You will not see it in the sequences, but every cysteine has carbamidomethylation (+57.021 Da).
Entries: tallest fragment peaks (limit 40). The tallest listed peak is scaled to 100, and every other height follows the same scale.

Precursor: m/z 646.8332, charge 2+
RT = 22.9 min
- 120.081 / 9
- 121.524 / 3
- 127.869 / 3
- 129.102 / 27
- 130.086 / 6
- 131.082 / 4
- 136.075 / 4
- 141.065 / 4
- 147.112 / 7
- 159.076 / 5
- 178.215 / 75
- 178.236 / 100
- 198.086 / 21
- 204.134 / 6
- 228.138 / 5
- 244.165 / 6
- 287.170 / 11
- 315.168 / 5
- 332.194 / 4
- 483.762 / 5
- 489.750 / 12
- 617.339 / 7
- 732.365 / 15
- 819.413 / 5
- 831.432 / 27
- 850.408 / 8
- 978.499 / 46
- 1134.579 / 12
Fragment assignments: [(147.112, "y1 +K"), (204.134, "y2 +G"), (332.194, "y4 +GA"), (617.339, "y6 +RE"), (732.365, "y7 +D"), (831.432, "y8 +V"), (978.499, "y9 +F"), (489.750, "y9++"), (1134.579, "y11 +GV"), (159.076, "b2 +GT"), (315.168, "b4 +GV"), (129.102, "y1-H2O"), (130.086, "y1-NH3"), (141.065, "b2-H2O"), (198.086, "b3-H2O"), (131.082, "a2"), (287.170, "a4"), (120.081, "imm. F")]
Proposed sequence: GTGVFVDREGAGK
Conf.: almost certain, 99%
Formula: C55H89N17O19
Explained intensity: 52%
Measured neutral mass: 1291.652 Da
Peptide ends: one end was not made by the enzyme

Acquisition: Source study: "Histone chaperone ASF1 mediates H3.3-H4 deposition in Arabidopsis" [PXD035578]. The sample was taken from Arabidopsis thaliana. Recorded for this sample: strain: Col-0; method: IP-MS, 140 min gradient, Orbitrap. Digestion protease: trypsin. Fragmented by HCD.